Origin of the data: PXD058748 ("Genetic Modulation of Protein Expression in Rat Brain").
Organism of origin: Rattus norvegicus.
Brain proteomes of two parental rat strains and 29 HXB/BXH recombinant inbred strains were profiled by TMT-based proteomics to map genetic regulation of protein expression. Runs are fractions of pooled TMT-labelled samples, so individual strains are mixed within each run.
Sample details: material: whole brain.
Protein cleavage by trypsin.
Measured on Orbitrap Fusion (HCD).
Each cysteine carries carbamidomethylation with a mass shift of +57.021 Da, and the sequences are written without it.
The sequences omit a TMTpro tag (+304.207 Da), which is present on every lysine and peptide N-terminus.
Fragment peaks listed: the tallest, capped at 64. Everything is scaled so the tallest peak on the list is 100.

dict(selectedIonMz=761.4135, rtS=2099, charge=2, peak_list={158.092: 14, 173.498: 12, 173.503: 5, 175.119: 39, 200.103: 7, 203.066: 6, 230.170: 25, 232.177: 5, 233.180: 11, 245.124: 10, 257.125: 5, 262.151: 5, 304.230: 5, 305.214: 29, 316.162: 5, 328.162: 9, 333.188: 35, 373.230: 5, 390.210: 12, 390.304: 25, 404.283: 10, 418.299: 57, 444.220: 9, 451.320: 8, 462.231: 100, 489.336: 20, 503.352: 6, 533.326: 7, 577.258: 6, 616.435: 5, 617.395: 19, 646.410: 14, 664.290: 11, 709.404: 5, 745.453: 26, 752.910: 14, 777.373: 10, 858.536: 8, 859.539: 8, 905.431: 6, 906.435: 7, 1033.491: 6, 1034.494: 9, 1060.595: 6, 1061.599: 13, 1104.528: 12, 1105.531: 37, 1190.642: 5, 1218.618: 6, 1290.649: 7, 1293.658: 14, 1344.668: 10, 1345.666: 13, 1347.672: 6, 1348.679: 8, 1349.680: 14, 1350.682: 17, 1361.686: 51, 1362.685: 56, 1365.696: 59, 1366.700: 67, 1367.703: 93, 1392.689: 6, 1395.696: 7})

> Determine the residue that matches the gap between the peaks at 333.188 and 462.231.
gap=129.043; residue=glutamate (E); residue mass=129.043

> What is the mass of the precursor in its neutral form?
1520.812 Da, i.e. (m/z − 1.00728) × 2.

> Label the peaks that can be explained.
* 175.119 = y1+ +R
* 262.151 = y2+ +S
* 333.188 = y3+ +A
* 462.231 = y4+ +E
* 577.258 = y5+ +D
* 664.290 = y6+ +S
* 777.373 = y7+ +I
* 905.431 = y8+ +Q
* 1033.491 = y9+ +Q
* 1104.528 = y10+ +A
* 418.299 = b1+ +L
* 489.336 = b2+ +A
* 617.395 = b3+ +Q
* 745.453 = b4+ +Q
* 858.536 = b5+ +I
* 1060.595 = b7+ +SD
* 158.092 = y1-NH3+
* 245.124 = y2-NH3+
* 316.162 = y3-NH3+
* 444.220 = y4-H2O+
* 390.304 = a1+
* 328.162 = internal AQQ
* 305.214 = whole tag
* 859.539 = b5+ M+1

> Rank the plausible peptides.
LAQQISDEASR, very high, 99%

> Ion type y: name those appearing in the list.
y1, y2, y3, y4, y5, y6, y7, y8, y9 and y10.

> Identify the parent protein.
ubiquitinyl hydrolase 1 (Usp9x, A0A0G2K2C7), residues 1226 to 1236.

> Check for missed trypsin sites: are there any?
No missed cleavages.